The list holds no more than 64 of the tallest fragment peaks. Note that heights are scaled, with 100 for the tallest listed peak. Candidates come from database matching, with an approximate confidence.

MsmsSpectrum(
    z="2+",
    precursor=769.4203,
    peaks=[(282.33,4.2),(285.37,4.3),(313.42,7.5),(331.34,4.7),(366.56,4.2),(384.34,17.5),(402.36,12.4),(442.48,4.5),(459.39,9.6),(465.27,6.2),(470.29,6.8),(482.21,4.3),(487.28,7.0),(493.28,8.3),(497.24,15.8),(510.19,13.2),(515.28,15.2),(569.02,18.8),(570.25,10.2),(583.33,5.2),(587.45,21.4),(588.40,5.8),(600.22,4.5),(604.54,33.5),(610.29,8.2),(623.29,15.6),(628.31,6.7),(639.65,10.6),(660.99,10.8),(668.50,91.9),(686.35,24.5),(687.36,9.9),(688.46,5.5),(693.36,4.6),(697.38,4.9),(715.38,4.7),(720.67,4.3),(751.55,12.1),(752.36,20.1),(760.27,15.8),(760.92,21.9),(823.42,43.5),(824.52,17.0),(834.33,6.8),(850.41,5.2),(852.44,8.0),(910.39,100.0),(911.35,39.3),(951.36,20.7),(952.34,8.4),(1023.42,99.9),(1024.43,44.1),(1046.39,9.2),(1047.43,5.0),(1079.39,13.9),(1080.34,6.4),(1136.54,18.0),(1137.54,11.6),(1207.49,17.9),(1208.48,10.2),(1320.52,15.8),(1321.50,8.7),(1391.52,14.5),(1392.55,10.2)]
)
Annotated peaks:
ion	m/z
y8	910.39
y9	1023.42
y13^2+	668.50
y9 isotope	1024.43
y7	823.42
y8 isotope	911.35
y11^2+ or b12^2+	604.54
y6	686.35
y5	587.45
b10	951.36
y10^2+	569.02
y10	1136.54
b12 or y11	1207.49
y7 isotope	824.52
b6-18	497.24
precursor-18^2+	760.27
b13	1320.52
b6	515.28
b14	1391.52
b11	1079.39
y10 isotope	1137.54
b13^2+	660.99
y12^2+	639.65
b14 isotope	1392.55
y6 isotope	687.36
y4	459.39
b13 isotope	1321.50
b10 isotope	952.34
b7-18	610.29
b9	852.44
a6	487.28
b9-18	834.33
b7	628.31
b11 isotope	1080.34
y5 isotope	588.40
b8-18	697.38
b8	715.38
y3	331.34
a7	600.22
Leading candidate: SDGAAILSHVQQLAK
Confidence in the match: 99%
Modifications: none
Calculated mass: 1536.8260 Da
Error: +0.0 ppm
Backbone bonds with an ion: 12 of 14
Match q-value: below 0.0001
From protein: NADH-ubiquinone oxidoreductase 75 kDa subunit, mitochondrial (BEMITA_LOCUS10417, A0A9P0AHB5)
Residues: 489-503
Taxon: Bemisia tabaci
Precursor neutral mass: 1536.826 Da

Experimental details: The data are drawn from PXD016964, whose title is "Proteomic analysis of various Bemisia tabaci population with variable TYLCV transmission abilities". The sample was taken from Bemisia tabaci. Recorded for this sample: material: whole adult insects; medium: cotton seedlings. Proteolytic enzyme: trypsin. MS/MS acquired on LTQ Orbitrap Velos. Expect fragment mass errors of up to 0.5 m/z.